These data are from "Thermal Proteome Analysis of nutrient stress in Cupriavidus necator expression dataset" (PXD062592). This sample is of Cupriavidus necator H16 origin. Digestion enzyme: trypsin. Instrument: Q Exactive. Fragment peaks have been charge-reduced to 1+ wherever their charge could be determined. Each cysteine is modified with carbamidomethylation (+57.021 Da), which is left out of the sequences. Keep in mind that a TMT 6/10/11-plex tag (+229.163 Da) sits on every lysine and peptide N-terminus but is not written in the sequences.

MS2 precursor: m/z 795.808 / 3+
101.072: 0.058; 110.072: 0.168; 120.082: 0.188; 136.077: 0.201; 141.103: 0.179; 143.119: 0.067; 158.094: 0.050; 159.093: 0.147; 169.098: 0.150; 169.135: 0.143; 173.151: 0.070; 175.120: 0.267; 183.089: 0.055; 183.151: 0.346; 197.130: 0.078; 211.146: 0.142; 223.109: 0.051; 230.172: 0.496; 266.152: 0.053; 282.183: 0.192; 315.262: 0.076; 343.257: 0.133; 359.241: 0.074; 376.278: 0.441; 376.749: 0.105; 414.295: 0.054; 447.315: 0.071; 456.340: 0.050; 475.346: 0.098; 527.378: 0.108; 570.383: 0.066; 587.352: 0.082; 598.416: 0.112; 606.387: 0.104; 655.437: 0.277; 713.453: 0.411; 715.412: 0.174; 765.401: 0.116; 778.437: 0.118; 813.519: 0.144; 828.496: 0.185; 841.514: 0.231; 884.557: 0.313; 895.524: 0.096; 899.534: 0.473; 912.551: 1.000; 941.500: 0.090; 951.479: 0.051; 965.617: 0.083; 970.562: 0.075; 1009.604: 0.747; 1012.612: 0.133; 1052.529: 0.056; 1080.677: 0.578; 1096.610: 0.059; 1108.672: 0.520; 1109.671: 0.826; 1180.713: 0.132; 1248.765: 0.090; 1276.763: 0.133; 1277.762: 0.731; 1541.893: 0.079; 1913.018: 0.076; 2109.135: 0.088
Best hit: RVLDGAAPVPAPIAIQVEAIR - 50% / RVLDGAAPVPAPLAIQVEAIR - 50%
The sequence fits with Ile and with Leu.
Precursor neutral mass: 2384.402 Da
Peak labels (best match): 101.072 -> imm(Q); 141.103 -> internal AP-CO; 158.094 -> y1-NH3; 169.098 -> internal AP; 169.135 -> internal PV-CO; 175.120 -> y1; 183.151 -> internal PI-CO; 197.130 -> internal PV; 211.146 -> internal PI; 230.172 -> whole tag; 266.152 -> internal PAP; 282.183 -> internal API; 359.241 -> y3; 587.352 -> y5; 713.453 -> b4; 715.412 -> y6; 813.519 -> a6; 828.496 -> y7; 841.514 -> b6; 884.557 -> a7; 895.524 -> b7-NH3; 899.534 -> y8; 912.551 -> b7; 1009.604 -> b8; 1012.612 -> y9; 1080.677 -> a9; 1108.672 -> b9; 1109.671 -> y10; 1180.713 -> y11; 1248.765 -> a11; 1276.763 -> b11; 1277.762 -> y12